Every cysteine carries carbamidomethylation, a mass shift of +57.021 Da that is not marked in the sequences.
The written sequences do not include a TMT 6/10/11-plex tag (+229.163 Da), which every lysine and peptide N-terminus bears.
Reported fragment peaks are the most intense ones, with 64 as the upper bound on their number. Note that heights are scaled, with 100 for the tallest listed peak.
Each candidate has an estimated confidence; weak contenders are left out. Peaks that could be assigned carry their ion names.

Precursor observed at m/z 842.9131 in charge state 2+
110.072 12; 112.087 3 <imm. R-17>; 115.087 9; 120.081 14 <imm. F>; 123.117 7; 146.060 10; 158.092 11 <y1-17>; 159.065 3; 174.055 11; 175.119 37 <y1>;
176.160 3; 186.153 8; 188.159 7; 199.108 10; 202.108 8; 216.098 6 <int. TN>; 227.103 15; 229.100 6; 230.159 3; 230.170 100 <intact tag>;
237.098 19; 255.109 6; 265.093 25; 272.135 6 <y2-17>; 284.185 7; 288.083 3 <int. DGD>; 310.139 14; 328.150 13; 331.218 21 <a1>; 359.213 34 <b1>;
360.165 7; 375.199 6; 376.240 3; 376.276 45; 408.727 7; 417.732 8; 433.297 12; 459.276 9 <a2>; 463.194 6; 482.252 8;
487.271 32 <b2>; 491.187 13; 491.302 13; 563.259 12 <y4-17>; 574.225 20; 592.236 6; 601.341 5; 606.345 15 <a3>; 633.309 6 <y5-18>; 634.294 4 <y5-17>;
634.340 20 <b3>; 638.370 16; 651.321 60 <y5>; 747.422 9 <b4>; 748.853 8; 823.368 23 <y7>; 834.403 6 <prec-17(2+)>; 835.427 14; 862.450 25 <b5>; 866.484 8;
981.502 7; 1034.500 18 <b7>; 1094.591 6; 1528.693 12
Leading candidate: EQFLDGDAW(+3.99)TNR - 0.85
Theoretical neutral mass: 1683.8056 Da
Explained intensity: 53%
Bonds covered: 7 of 11
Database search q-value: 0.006
Protein: Calreticulin (Calr, P14211)
Species: Mus musculus
Observed mass: 1683.812 Da
Order not fixed by the main ion series: G6-D7, A8-N11

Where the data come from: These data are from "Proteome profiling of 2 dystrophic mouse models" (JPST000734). The biological material was derived from Mus musculus. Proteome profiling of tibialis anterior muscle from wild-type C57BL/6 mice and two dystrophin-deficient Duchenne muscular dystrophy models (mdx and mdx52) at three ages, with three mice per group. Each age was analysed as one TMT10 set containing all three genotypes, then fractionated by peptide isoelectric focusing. Experimental condition: strain: C57BL/6 background; material: tibialis anterior muscle; health: mixed: healthy and Duchenne muscular dystrophy models; multiplexed genotypes: wild type, mdx, mdx52 (3 mice each); fraction: IEF fraction 13. Enzyme used for proteolysis: trypsin. Acquisition: HCD on Q Exactive.